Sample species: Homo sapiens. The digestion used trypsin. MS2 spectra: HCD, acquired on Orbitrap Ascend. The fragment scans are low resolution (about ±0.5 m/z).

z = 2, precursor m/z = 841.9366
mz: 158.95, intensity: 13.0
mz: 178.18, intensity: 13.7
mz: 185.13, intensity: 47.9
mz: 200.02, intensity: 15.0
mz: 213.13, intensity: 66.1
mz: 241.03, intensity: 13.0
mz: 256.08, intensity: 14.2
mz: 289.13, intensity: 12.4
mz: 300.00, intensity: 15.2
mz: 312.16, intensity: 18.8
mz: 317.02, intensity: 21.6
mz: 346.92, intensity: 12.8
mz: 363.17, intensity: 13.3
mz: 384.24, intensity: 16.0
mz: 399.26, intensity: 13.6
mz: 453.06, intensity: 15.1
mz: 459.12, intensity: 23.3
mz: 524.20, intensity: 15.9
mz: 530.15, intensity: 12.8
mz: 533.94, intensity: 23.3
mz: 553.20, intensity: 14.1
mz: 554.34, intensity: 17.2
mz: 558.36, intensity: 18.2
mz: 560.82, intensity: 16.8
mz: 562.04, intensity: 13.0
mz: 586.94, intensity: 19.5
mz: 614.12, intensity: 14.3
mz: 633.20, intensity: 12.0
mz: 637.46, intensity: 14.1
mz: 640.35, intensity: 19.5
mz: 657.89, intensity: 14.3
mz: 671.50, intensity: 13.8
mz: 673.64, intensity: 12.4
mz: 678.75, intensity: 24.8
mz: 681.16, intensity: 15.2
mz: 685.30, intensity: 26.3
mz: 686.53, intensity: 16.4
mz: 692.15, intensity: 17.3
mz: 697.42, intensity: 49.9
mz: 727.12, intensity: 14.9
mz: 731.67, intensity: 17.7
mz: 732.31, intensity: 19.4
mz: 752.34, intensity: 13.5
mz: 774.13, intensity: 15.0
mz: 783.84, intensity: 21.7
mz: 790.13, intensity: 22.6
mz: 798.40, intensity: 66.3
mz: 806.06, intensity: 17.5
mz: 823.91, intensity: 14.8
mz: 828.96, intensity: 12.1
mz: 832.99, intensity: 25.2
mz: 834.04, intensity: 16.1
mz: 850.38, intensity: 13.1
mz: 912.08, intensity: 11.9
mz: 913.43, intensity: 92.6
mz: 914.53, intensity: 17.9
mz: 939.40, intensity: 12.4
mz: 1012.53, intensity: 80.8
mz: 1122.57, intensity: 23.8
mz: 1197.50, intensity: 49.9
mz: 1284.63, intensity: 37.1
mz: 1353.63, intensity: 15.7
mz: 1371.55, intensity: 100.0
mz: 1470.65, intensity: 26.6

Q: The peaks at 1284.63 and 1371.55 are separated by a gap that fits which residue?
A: A residue mass of 87.03, that of serine (S), matches the observed gap of 86.92.

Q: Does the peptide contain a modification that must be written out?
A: Yes, modified as follows: a heavy SILAC label on R16.

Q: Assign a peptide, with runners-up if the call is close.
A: VLVSSGQVDTGQQQAR[+10.0083]
Est. probability: 99%
Other candidates: -

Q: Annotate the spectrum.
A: y2 (256.08), y3 (384.24), y5 (640.35), y6 (697.42), y7 (798.40), y8 (913.43), y9 (1012.53), y11 (1197.50), y12 (1284.63), y13 (1371.55), y14 (1470.65), b2 (213.13), b3 (312.16), b4 (399.26), b7 (671.50), y10-H2O (1122.57), y13-H2O (1353.63), b8-H2O (752.34), y1 or a2 (185.13), precursor-H2O 2+ (832.99), y8 M+1 (914.53)

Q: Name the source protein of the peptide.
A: WD repeat-containing protein 62 (WDR62, O43379), residues 1432 to 1447.

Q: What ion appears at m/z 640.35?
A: At m/z 640.35 the ion is y5, which denotes the last 5 residues (QQQAR), charge 1+.

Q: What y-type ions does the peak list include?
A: y2, y3, y5, y6, y7, y8, y9, y11, y12, y13 and y14.